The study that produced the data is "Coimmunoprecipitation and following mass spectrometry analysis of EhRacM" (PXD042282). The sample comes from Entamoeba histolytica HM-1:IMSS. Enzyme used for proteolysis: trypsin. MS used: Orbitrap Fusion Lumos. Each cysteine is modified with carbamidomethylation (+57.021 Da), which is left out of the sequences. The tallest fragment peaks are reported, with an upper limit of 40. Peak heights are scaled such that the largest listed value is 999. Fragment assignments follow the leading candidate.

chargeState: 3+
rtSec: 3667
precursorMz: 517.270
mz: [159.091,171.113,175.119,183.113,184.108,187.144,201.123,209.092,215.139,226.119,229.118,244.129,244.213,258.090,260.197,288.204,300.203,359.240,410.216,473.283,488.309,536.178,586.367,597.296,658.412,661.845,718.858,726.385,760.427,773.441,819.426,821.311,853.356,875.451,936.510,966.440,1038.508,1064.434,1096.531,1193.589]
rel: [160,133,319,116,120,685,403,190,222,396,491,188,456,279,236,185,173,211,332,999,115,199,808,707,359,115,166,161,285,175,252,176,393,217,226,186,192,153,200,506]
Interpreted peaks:
ion	m/z
y2	260.197
y3^2	187.144
y4	488.309
y6	658.412
y7	773.441
y8	936.510
y9	1096.531
y10	1193.589
y10^2	597.296
y12^2	718.858
b2	229.118
a2	201.123
internal PCYD	536.178
Match: IDKPCYDGLDLIK
Conf.: 99%
Monoisotopic mass: 1548.7858 Da
Matched intensity: 38%
Protein: T-complex protein 1 subunit alpha (EHI_155220, C4LW75)
Position in protein: 479-491